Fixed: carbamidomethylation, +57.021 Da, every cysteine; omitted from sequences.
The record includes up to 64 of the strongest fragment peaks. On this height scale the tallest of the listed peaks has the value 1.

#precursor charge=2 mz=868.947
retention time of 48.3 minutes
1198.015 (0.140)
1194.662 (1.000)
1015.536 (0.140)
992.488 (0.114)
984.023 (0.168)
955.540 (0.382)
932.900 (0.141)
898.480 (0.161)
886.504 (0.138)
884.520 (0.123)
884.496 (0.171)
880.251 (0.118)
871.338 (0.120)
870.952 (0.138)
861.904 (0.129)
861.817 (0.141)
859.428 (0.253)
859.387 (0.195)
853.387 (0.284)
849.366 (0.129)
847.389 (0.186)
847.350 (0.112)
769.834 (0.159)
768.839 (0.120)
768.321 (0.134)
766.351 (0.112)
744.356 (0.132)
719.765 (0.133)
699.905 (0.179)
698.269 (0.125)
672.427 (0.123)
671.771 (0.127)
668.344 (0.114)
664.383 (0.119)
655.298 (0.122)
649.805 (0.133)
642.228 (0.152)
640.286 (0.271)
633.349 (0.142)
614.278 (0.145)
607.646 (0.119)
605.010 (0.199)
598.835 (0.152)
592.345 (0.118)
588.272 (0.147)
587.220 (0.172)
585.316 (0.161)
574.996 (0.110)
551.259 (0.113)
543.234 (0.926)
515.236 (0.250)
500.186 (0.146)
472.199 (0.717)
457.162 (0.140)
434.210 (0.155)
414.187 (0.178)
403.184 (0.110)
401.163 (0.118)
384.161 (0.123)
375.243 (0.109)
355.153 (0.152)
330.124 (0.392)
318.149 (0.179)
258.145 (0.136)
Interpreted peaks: 672.427 (y6) | 884.520 (y8) | 955.540 (y9) | 1194.662 (y12) | 633.349 (y13²⁺) | 330.124 (b3) | 401.163 (b4) | 472.199 (b5) | 543.234 (b6) | 640.286 (b7) | 853.387 (b10)
Candidate sequences: {"EEAAAAPAAAPDDLALLK": "90%"}
Modified residues: none | Cleavages seen: 8 of 17 | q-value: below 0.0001 | Precursor neutral mass: 1735.879 Da

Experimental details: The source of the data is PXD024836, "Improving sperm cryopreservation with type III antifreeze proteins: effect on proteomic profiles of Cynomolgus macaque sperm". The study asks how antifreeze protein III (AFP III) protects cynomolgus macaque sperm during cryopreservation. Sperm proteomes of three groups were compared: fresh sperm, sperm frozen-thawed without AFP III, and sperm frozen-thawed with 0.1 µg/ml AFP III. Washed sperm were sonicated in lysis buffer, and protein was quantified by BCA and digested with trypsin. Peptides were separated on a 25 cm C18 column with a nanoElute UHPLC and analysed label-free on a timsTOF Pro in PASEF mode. Experimental condition: organism: Macaca fascicularis; material: sperm. The sample was digested using trypsin. Run on timsTOF Pro.